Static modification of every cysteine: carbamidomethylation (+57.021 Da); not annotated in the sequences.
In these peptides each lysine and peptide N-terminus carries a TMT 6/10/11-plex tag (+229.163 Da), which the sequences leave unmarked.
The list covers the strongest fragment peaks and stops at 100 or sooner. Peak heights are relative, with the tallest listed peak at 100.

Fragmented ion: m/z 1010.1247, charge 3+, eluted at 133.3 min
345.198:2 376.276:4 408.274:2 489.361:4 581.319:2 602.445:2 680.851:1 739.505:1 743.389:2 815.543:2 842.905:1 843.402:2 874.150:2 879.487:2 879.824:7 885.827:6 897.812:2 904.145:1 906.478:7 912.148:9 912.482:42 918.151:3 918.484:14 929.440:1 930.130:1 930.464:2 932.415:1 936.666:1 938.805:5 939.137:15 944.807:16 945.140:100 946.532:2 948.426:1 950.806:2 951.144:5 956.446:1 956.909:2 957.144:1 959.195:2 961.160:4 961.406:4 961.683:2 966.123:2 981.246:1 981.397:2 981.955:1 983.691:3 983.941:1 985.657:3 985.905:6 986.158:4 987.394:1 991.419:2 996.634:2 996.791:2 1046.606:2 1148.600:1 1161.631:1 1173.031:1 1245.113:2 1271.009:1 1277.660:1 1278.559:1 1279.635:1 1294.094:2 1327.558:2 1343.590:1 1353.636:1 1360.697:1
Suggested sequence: DLKS(ph)T(ph)T(ph)LNT(ph)DDFCHIIK
How sure: 0.90
Alternative assignments: none
PTMs: phosphorylation on S4, phosphorylation on T5, phosphorylation on T6 and phosphorylation on T9; Elemental formula: C111[13C]12H205N26[15N]3O48P4S; Monoisotopic mass: 3027.3477 Da; Mass error: +1.5 ppm; Cleavages seen: 9 of 16; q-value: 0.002; Species: Plasmodium falciparum; Order taken from the database: L2-K3, S4-T6, L7-D10, F12-C13
Explained peaks:
376.276,y1
489.361,y2
602.445,y3
843.402,y11^2 iso1
1046.606,y6
408.274,b3^2
345.198,b1
815.543,b3
581.319,y7^2
1161.631,y7
739.505,y4
842.905,y11^2

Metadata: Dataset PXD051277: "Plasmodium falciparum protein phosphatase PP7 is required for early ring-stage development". Taxon: Plasmodium falciparum 3D7. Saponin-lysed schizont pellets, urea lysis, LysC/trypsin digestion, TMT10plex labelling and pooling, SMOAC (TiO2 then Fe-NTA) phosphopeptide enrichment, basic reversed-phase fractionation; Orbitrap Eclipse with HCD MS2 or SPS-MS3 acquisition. Recorded for this sample: strain: 3D7 DiCre PP7-HA:loxP; material: schizonts (saponin-lysed parasite pellet); medium: RPMI 1640 with Albumax II in human erythrocytes; extract: SMOAC phosphopeptide enrichment, basic reversed-phase fractionation; tmt channels: vehicle (DMSO) vs rapamycin-induced PP7 disruption, 5 each; fraction: fraction 4. For digestion, trypsin was used. Fragmentation by CID; spectra measured on Orbitrap Eclipse.